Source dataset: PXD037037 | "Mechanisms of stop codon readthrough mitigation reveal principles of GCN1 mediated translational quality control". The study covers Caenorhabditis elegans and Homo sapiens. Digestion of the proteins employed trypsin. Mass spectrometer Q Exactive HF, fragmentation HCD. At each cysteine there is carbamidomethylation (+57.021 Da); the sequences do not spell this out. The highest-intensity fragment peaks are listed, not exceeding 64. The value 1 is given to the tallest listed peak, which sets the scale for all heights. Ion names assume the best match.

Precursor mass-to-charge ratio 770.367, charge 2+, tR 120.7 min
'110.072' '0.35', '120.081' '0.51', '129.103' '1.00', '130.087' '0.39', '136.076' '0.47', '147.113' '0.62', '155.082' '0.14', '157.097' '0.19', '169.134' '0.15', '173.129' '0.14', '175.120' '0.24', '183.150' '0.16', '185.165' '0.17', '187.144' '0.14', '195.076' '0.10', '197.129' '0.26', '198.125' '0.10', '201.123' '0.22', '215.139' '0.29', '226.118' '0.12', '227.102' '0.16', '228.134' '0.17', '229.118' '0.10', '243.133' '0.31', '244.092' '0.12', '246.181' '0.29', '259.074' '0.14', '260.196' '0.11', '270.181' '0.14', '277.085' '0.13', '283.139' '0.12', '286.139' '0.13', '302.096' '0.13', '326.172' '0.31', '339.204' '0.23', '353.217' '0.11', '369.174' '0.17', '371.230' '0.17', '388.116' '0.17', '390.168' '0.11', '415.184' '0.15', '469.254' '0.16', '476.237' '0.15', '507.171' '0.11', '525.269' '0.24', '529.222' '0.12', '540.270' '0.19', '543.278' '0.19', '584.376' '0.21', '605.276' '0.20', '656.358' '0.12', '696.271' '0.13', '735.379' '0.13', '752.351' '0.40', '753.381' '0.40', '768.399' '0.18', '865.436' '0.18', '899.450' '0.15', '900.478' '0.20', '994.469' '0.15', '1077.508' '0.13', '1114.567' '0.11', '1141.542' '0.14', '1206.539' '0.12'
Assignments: y1 +K = 147.113 | y2 +V = 246.181 | y4 +DD = 476.237 | y5 +E = 605.276 | y6 +F = 752.351 | y7 +L = 865.436 | y8 +E = 994.469 | b2 +GV = 157.097 | b3 +I = 270.181 | y1-NH3 = 130.087 | y9-CH4SO = 1077.508 | a2 = 129.103 | internal-IEM(ox) = 390.168 | internal-FEDD = 507.171 | Imm-F = 120.081
Sequence: GVIEM(ox)ELFEDDVK
Reliability: near certain, 99%
Theoretical neutral mass: 1538.7174 Da
Cleavages seen: 9 of 12
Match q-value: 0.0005
Source protein: Protein-tyrosine-phosphatase (CELE_Y113G7C.1, Q9XWA6)
Residues: 442-454
Species: Caenorhabditis elegans